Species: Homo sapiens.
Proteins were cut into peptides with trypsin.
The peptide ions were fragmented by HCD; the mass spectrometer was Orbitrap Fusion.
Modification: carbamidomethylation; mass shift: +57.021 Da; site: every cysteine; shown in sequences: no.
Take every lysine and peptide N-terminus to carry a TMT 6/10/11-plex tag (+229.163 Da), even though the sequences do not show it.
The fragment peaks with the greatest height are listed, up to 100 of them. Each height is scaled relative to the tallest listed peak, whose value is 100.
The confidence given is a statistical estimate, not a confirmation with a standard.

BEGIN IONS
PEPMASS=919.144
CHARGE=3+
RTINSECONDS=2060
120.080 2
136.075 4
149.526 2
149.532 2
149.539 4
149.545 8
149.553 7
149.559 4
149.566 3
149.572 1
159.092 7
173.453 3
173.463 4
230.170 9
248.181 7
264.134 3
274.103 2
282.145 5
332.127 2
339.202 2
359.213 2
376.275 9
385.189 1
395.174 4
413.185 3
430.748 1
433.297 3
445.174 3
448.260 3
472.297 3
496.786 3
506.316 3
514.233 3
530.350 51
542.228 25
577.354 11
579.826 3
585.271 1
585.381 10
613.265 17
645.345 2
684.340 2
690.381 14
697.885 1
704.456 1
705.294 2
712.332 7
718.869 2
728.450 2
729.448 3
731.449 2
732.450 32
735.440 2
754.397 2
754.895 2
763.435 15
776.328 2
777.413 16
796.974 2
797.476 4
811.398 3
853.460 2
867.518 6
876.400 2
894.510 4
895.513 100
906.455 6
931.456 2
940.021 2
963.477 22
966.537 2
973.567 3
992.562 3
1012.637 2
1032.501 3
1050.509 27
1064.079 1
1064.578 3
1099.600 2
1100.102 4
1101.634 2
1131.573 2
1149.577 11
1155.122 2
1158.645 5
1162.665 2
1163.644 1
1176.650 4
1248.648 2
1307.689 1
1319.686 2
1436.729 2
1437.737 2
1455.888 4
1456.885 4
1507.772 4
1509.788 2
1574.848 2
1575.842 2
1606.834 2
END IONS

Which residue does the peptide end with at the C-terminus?
K (lysine).

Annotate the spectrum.
895.51 = b5; 530.35 = y3; 732.45 = b4; 1050.51 = y8; 542.23 = int(PPSME); 963.48 = y7; 613.27 = int(PPSMEA); 777.41 = y5; 690.38 = y4; 1149.58 = y9; 585.38 = b3; 376.28 = y1; 230.17 = intact tag; 906.46 = y6; 867.52 = a5; 282.15 = int(PPS); 1158.65 = b8-H2O; 1507.77 = b11; 1176.65 = b8; 136.08 = Y immonium; 264.13 = int(PPS-H2O); 413.19 = int(PPSM); 472.30 = b2; 1032.50 = y8-H2O; 433.30 = y2; 992.56 = b6; 445.17 = int(PSME); 120.08 = F immonium; 1248.65 = y10; 332.13 = int(MEA); 1606.83 = b12; 274.10 = int(SGE); 359.21 = b1; 1437.74 = b10 isotope; 1319.69 = y11; 1436.73 = b10; 1131.57 = y9-H2O; 704.46 = a4; 1307.69 = b9

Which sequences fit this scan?
ELLFYPPSMEAVVSGESCPGK
Confidence: 99%
Not ruled out: none

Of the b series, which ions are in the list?
b1, b2, b3, b4, b5, b6, b8, b9, b10, b11 and b12.

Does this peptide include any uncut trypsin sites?
Zero.

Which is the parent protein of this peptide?
BOS complex subunit NOMO1 (NOMO1, Q15155), residues 771 to 791 (shared; other genes: 2).